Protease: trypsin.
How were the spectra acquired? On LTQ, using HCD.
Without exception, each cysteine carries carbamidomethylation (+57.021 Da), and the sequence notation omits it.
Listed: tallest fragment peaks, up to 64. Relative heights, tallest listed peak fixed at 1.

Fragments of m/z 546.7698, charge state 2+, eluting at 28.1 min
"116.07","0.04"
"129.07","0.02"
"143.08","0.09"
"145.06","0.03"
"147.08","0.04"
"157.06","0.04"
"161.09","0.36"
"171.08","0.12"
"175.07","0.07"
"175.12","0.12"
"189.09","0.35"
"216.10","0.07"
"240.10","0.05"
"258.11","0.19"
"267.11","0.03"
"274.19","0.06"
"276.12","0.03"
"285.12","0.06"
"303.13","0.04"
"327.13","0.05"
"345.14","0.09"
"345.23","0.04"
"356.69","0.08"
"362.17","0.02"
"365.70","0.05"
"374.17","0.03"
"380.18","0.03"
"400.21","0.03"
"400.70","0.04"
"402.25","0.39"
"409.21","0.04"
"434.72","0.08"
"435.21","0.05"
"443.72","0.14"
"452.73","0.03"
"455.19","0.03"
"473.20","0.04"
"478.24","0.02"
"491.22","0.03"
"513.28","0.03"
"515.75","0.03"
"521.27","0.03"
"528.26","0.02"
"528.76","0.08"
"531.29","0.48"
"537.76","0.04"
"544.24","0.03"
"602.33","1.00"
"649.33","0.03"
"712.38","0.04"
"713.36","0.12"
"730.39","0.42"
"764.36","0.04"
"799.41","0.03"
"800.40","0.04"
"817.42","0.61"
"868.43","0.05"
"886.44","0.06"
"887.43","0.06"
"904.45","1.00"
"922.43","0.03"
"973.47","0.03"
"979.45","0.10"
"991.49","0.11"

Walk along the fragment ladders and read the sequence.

The precursor m/z of 546.7698 at charge 2+ translates to a neutral mass of 1091.525 Da.

From a start of water plus a proton (19.018), the y ions read from the C-terminal end:
y1 175.12: +156.10 = R
y2 274.19: +99.07 = V
y3 345.23: +71.04 = A
y4 402.25: +57.02 = G
y5 531.29: +129.04 = E
y6 602.33: +71.04 = A
y7 730.39: +128.06 = Q
y8 817.42: +87.03 = S
y9 904.45: +87.03 = S
y10 991.49: +87.04 = S
What is left from the last y ion to MH+: 101.04 = T

b ladder as read from the N-terminus, with a proton (1.007) as the base:
b2 189.09: +188.08 = a gap that may be S + T (this step gives no order)
b3 276.12: +87.03 = S
b5 491.22: +215.10 = a gap that may be N + T, or Q + S (this step gives no order)

The peptide matched here is TSSSQAEGAVR; its mass is calculated as 1091.521 Da.

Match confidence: 99%
Matched peaks: 129.07 -> internal GA, 147.08 -> internal SS-CO, 157.06 -> internal SS-H2O, 161.09 -> a2, 171.08 -> b2-H2O, 175.07 -> internal SS, 175.12 -> y1, 189.09 -> b2, 216.10 -> internal SQ, 258.11 -> b3-H2O, 274.19 -> y2, 276.12 -> b3, 285.12 -> internal SSQ-H2O, 303.13 -> internal SSQ, 345.14 -> b4-H2O, 345.23 -> y3, 356.69 -> y7-H2O²⁺, 365.70 -> y7²⁺, 374.17 -> internal SSQA, 400.21 -> y8-H2O²⁺, 400.70 -> y8-NH3²⁺, 402.25 -> y4, 409.21 -> y8²⁺, 443.72 -> y9-H2O²⁺, 452.73 -> y9²⁺, 473.20 -> b5-H2O, 491.22 -> b5, 513.28 -> y5-H2O, 531.29 -> y5, 537.76 -> p-H2O²⁺, 544.24 -> b6-H2O, 602.33 -> y6, 712.38 -> y7-H2O, 713.36 -> y7-NH3, 730.39 -> y7, 799.41 -> y8-H2O, 800.40 -> y8-NH3, 817.42 -> y8, 886.44 -> y9-H2O, 887.43 -> y9-NH3, 904.45 -> y9, 973.47 -> y10-H2O, 991.49 -> y10